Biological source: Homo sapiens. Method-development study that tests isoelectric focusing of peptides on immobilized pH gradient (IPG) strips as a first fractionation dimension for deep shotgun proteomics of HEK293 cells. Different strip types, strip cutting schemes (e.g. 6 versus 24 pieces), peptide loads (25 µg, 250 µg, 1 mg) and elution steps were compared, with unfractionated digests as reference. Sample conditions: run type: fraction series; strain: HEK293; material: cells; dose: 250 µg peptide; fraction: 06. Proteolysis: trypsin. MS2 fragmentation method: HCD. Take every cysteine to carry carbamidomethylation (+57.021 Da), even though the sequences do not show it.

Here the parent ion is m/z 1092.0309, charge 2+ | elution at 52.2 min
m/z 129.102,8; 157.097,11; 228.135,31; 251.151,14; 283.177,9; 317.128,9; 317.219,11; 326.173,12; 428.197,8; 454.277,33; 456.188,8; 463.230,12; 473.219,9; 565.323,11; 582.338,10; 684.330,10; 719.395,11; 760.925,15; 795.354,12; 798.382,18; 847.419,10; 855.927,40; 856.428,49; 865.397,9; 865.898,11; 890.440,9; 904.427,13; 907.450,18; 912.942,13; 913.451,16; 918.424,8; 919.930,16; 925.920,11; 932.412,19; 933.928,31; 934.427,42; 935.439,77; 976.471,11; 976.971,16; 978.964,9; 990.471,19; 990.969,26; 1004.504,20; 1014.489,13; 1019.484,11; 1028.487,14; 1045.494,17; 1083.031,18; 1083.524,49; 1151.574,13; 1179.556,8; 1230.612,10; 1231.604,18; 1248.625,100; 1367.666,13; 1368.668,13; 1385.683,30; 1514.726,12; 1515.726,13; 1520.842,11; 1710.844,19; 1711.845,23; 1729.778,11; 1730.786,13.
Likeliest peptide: GVAMNPVEHPFGGGNHQHIGK
Reliability: firm
Modifications: none
Molecular formula: C95H143N31O27S
Calculated mass: 2182.0490 Da
Error: -0.8 ppm
Bonds covered: 14 of 20
Neutral mass: 2182.047 Da
Peak identities: [(129.10, "a2"), (157.10, "b2"), (228.14, "b3"), (251.15, "internal HI"), (317.13, "internal AMN"), (317.22, "y3"), (326.17, "internal PVE"), (454.28, "y4"), (456.19, "b5-NH3"), (463.23, "internal PVEH"), (473.22, "b5"), (582.34, "y5"), (719.40, "y6"), (798.38, "b8"), (847.42, "y16-NH3^2"), (855.93, "y16^2"), (856.43, "y16^2 isotope"), (865.40, "b17^2"), (865.90, "b17^2 isotope"), (904.43, "y17-NH3^2"), (907.45, "a9"), (912.94, "y17^2"), (913.45, "y17^2 isotope"), (933.93, "b18^2"), (934.43, "b18^2 isotope"), (935.44, "b9"), (990.47, "b19^2"), (990.97, "b19^2 isotope"), (1004.50, "y10"), (1014.49, "b10-H2O"), (1083.03, "prec-H2O^2"), (1083.52, "prec-NH3^2"), (1151.57, "y11"), (1179.56, "b11"), (1231.60, "y12-NH3"), (1248.63, "y12"), (1368.67, "y13-NH3"), (1385.68, "y13"), (1514.73, "y14"), (1515.73, "y14 isotope"), (1710.84, "y16"), (1711.85, "y16 isotope"), (1729.78, "b17"), (1730.79, "b17 isotope")]